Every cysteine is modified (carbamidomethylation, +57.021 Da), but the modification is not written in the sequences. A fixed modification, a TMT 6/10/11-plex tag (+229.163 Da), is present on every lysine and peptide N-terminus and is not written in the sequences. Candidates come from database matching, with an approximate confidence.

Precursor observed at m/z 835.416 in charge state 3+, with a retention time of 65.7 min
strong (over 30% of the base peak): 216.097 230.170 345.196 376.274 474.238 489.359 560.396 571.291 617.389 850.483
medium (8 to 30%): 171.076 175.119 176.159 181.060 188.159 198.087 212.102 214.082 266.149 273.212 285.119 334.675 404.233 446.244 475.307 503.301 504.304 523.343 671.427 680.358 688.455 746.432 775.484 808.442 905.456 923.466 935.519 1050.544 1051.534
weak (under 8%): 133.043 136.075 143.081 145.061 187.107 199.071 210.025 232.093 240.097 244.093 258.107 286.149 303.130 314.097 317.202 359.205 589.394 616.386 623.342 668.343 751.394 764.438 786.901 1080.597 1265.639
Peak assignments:
376.274	y1 +K
489.359	y2 +L
560.396	y3 +A
688.455	y4 +Q
775.484	y5 +S
935.519	y6 +C
1050.544	y7 +D
1265.639	y9 +SQ
345.196	b1 +D
474.238	b2 +E
571.291	b3 +P
668.343	b4 +P
923.466	b7 +PAS
671.427	y4-17
905.456	b7-18
317.202	a1
446.244	a2
198.087	internal-SQ-18
216.097	internal-SQ
244.093	internal-QD
266.149	internal-PPA
285.119	internal-SQS-18
303.130	internal-SQS
133.043	imm. C(cam)
230.170	intact tag
Ranking: {"DEPPPASQSTSQDCSQALK": "99%"}
Bond coverage: 13 of 18
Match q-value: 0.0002
Protein match: Transport and Golgi organization protein 1 homolog (MIA3, Q5JRA6)
Neutral mass: 2503.226 Da
Stretches of unproven order: P5-S7, Q8-T10, S11-Q12

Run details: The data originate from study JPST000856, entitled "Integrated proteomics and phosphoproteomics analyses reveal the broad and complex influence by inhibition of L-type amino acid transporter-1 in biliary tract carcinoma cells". The sample is from Homo sapiens. Cleavage enzyme: trypsin. Recorded on Q Exactive.